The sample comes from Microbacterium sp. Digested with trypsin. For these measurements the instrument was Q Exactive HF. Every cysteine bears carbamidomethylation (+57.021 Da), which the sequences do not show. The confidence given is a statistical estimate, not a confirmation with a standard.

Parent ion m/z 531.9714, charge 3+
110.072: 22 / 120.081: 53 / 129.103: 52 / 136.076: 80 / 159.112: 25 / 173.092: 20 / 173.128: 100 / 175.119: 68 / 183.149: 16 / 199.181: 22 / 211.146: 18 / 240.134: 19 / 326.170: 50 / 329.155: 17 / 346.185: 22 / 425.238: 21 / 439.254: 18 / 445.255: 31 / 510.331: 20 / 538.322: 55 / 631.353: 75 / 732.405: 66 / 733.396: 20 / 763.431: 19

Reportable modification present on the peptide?
No, nothing to report.

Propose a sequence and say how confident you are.
1) LPIDVPAGVTVSVNGR | secure, 99%

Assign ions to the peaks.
[(175.12, "y1"), (346.19, "y3"), (445.26, "y4"), (631.35, "y6"), (732.41, "y7"), (211.15, "b2"), (439.25, "b4"), (538.32, "b5"), (763.43, "b8"), (329.16, "y3-NH3"), (183.15, "a2"), (510.33, "a5"), (326.17, "PID internal"), (425.24, "PIDV internal")]